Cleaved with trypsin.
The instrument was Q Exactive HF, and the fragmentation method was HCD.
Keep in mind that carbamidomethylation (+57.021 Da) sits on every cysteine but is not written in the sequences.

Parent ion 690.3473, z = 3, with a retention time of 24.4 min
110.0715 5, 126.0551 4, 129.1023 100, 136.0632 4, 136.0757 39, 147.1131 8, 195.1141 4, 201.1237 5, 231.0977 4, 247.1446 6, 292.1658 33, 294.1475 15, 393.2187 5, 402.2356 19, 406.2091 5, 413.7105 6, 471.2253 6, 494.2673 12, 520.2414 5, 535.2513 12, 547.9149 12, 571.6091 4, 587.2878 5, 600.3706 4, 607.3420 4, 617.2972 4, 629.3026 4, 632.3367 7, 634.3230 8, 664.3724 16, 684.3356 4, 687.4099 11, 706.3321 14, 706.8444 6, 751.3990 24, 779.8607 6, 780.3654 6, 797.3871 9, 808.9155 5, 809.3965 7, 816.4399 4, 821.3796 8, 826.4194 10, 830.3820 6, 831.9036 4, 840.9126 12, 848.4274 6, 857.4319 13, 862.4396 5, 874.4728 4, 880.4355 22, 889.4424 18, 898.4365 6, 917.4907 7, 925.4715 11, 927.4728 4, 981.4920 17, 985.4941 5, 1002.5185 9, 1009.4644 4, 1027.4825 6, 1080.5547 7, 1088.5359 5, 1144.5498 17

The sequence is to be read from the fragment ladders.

For the precursor at m/z 690.3473 in charge state 3+, the neutral mass is 2068.020 Da.

From a start of water plus a proton (19.018), the y ions read from the C-terminal end:
y1 147.1131: +128.0953 = K
y2 294.1475: +147.0344 = M(+15.99)
y3 393.2187: +99.0712 = V
y4 494.2673: +101.0486 = T
y5 607.3420: +113.0747 = L/I
y6 664.3724: +57.0304 = G
y7 751.3990: +87.0266 = S
y8 880.4355: +129.0365 = E
y9 981.4920: +101.0565 = T
y10 1144.5498: +163.0578 = Y
MH+ minus the last y ion: 924.48 = residues left unassigned

b-ion series, N-terminus onward, starting at 1.007 (a proton):
b2 292.1658: +291.1585 = a gap that could be K + Y
b ion 826.4194: +534.2536 = residues left unassigned
b ion 925.4715: +99.0521 = V
b ion 1088.5359: +163.0644 = Y

Together the steps give {291.1585}{534.2536}VYTESGLTVM[Oxidation]K, with each open stretch written as its mass. Leu and Ile weigh the same, so both are written L.

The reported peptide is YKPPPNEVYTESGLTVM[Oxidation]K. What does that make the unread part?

YK accounts for the 291.1585 gap (calc. 291.158).
PPPNE accounts for the 534.2536 gap (calc. 534.244).
Calculated mass 2068.019 Da; observed 2068.020 Da.

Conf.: 99%
Identified fragments: y_1-H2O (129.1023); imm(Y) (136.0757); y_1 (147.1131); b_3 2+ (195.1141); int TV (201.1237); int TE (231.0977); b_2 (292.1658); y_2 (294.1475); y_3 (393.2187); int PPPN (406.2091); b_7 2+ (413.7105); y_4 (494.2673); int PPPNE (535.2513); y_6-CH4SO (600.3706); y_5 (607.3420); int PPPNEV (634.3230); y_6 (664.3724); p-H2O 3+ (684.3356); y_7 (751.3990); b_14-NH3 2+ (779.8607); b_14-NH3 2+ iso1 (780.3654); y_15-CH4SO 2+ (808.9155); b_7-NH3 (809.3965); b_7 (826.4194); y_15-H2O 2+ (831.9036); y_15 2+ (840.9126); y_8-H2O (862.4396); y_8 (880.4355); y_16 2+ (889.4424); y_9-CH4SO (917.4907); b_8 (925.4715); y_9 (981.4920); y_10-CH4SO (1080.5547); b_9 (1088.5359); y_10 (1144.5498)